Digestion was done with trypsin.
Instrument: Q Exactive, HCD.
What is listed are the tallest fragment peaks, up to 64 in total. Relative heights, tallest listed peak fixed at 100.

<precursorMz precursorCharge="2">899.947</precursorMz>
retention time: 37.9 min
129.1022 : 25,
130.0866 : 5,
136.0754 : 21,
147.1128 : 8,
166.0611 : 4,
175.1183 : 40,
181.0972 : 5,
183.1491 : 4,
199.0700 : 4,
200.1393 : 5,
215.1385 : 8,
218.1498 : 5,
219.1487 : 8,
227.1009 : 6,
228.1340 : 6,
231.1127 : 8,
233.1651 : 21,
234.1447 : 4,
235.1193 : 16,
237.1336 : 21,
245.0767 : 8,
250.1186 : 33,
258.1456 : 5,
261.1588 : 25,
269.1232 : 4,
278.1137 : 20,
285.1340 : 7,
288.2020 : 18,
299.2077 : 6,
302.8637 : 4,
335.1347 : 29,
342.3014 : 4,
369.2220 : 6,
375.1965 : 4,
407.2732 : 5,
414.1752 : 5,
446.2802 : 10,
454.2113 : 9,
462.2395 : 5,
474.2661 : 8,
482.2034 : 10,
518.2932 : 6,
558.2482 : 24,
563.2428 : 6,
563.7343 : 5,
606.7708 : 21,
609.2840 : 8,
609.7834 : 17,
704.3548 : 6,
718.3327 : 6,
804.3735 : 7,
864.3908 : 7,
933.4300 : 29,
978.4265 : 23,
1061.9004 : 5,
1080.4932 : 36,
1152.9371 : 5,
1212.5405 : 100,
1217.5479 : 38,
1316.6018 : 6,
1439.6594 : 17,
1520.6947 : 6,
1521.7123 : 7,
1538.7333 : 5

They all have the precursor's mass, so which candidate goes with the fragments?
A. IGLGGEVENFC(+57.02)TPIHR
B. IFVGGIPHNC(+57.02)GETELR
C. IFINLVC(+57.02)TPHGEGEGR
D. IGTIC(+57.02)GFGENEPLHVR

(B)

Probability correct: 99%
Fragment assignments: 175.1183 -> y1, 228.1340 -> int. GGI, 233.1651 -> a2, 261.1588 -> b2, 288.2020 -> y2, 474.2661 -> b5, 518.2932 -> y4, 558.2482 -> y9^2, 606.7708 -> y10^2, 704.3548 -> y6, 804.3735 -> b15-NH3^2, 864.3908 -> y7, 978.4265 -> y8, 1212.5405 -> y10, 1439.6594 -> y13, 1521.7123 -> y14-NH3, 1538.7333 -> y14